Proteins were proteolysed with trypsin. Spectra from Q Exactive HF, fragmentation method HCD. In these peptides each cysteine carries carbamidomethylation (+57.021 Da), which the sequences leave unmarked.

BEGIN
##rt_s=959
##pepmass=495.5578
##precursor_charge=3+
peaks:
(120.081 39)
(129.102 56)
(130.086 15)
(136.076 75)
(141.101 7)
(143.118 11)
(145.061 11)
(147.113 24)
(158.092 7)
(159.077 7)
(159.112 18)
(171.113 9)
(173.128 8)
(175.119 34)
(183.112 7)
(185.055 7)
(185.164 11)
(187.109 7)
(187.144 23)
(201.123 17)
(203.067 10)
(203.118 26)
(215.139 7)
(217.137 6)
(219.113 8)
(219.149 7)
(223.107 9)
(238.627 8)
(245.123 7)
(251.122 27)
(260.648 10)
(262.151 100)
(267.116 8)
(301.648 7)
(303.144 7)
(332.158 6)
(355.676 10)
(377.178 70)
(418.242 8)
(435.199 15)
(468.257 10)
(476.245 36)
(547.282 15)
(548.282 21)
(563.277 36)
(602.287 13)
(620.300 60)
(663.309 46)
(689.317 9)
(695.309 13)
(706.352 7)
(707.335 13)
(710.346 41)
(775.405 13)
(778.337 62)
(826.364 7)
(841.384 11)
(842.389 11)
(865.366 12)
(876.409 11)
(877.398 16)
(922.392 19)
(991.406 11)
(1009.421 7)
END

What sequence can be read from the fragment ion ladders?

Precursor m/z 495.5578 at 3+ works out to 1483.652 Da neutral mass.

For the y series, read from the C-terminus and start from water plus a proton (19.018):
y1 175.119: +156.101 = R
y2 262.151: +87.032 = S
y3 377.178: +115.027 = D
y4 476.245: +99.067 = V
y5 563.277: +87.032 = S
y6 620.300: +57.023 = G
y7 707.335: +87.035 = S
End of the y ladder to MH+: 777.32 = a stretch of undetermined residues

Beginning at a proton (1.007), read the b ions from the N-terminus:
b? 435.199: +434.192 = a stretch of undetermined residues
b? 548.282: +113.083 = L/I
b? 663.309: +115.027 = D
b? 778.337: +115.028 = D
b? 865.366: +87.029 = S
b? 922.392: +57.026 = G
b? 1009.421: +87.029 = S

Together the steps give <434.192>LDDSGSVDSR, with each open stretch written as its mass. I and L are not distinguished.

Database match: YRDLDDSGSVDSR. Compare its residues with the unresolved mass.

434.192: YRD, 434.191 by calculation
Its calculated mass is 1483.654 Da, and the precursor gives 1483.652.

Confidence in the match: 99%
Matched peaks: 136.08 [imm. Y], 145.06 [int. SG], 158.09 [y1-NH3+], 159.11 [int. SV-CO], 175.12 [y1+], 185.06 [int. DS-H2O], 187.11 [int. SV], 203.07 [int. DS], 238.63 [y4++], 245.12 [y2-NH3+], 262.15 [y2+], 301.65 [y6-H2O++], 303.14 [b2-NH3+], 332.16 [b5++], 377.18 [y3+], 435.20 [b3+], 476.25 [y4+], 548.28 [b4+], 563.28 [y5+], 602.29 [y6-H2O+], 620.30 [y6+], 663.31 [b5+], 689.32 [y7-H2O+], 707.34 [y7+], 778.34 [b6+], 865.37 [b7+], 922.39 [b8+], 991.41 [b9-H2O+], 1009.42 [b9+]